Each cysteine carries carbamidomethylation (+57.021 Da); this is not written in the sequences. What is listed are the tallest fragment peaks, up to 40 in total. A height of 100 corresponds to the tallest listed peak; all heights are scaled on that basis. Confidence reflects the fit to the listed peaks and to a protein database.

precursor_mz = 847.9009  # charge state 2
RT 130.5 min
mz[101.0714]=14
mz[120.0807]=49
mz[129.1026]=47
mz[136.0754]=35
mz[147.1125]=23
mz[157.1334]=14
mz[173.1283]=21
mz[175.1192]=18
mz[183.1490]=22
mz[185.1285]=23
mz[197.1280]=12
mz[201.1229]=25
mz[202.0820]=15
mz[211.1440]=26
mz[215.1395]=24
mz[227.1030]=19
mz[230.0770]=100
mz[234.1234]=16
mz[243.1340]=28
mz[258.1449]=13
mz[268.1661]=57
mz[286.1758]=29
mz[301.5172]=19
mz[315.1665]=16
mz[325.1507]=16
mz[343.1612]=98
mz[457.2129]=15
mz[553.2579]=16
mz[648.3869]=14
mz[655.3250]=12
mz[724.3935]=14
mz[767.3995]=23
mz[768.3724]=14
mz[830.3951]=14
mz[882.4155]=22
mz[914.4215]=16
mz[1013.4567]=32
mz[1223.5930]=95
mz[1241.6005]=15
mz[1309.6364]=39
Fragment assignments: 147.1125 y1; 553.2579 y4; 767.3995 y6; 882.4155 y7; 1013.4567 y8; 1223.5930 y10; 230.0770 b2; 343.1612 b3; 129.1026 y1-H2O; 325.1507 b3-H2O; 202.0820 a2; 315.1665 a3; 183.1490 internal PL-CO; 197.1280 internal TL-H2O; 211.1440 internal PL; 215.1395 internal TL; 227.1030 internal EP; 243.1340 internal LE; 457.2129 internal PLMD; 136.0754 imm(Y)
Rank 1: NDLEPLMDTLNEYK, probability 99%
Elemental formula: C73H115N17O27S | Calculated mass: 1693.7869 Da | Mass error: +0.2 ppm | Explained intensity: 61% | Bond coverage: 8 of 13 | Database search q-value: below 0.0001 | Source protein: Sorting nexin (DPMN_010433, A0A9D4RZ85) | Order not fixed by the main ion series: N1-D2, P5-L6, T9-L10, N11-Y13

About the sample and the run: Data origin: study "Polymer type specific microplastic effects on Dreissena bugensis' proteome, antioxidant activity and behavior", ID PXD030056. The specimen is from Dreissena rostriformis bugensis. Sample conditions: material: digestive gland. Peptides were generated by digestion with trypsin. Recorded on Q Exactive HF-X.